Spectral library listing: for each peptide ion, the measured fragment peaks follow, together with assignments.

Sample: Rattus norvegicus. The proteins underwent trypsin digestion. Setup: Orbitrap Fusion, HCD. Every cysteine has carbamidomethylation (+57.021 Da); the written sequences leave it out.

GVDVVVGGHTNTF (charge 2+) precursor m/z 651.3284
110.071/847 immonium H
120.081/3557 immonium F
127.087/1121
129.102/5400 a2
136.076/4160
143.081/1030
143.118/855
155.082/1223
157.097/2891 b2
159.076/604
166.086/1188 y1
171.076/2483
171.149/859 int. VV-CO
186.088/806
187.072/1313
187.107/2357 int. VD-CO
188.104/748
199.145/768 int. VV
199.180/1367
211.144/797
215.103/1667 int. VD
226.118/1176
252.109/746 int. GGH
266.114/570
267.135/580 y2
268.129/1538
272.124/10000 b3
285.156/845
299.135/564
301.634/620
307.169/763
314.171/1042 int. VDV
325.151/683
326.172/984
343.197/3416 a4
351.173/1168
353.155/939 int. HTN
371.192/6450 b4
372.200/789
394.172/623
396.186/1219
397.181/611
398.199/660
425.239/840
442.264/1881 a5
446.203/587
447.202/696
450.241/761
452.235/1026 b10-H2O++
455.222/589
467.203/668
470.261/2549 b5
493.238/754
509.236/903
511.235/1027
512.245/603
516.280/566
540.241/589
550.242/788
561.295/655
566.267/805
568.245/1069
602.266/797
613.331/970
618.291/671
619.289/2153 y5
634.315/626
635.316/662
649.298/683
659.277/1797 y6-NH3
663.307/1038
665.339/658
667.309/1415
670.351/1561
676.306/719 y6
681.330/766
683.345/1002
685.335/674
715.309/1473 y7-H2O
733.325/4390 y7
760.359/692
765.424/1254
766.388/939
791.375/1085
794.354/799
814.382/1619 y8-H2O
815.372/2145 y8-NH3
822.349/760
832.392/6362 y8
892.416/1333
913.445/1077 y9-H2O
914.443/1420 y9-NH3
930.431/750
931.460/4785 y9
963.450/1078
1030.528/823 y10
1077.495/2412
1145.553/1044 y11
1169.500/643
1187.506/1060
Confidence: 99%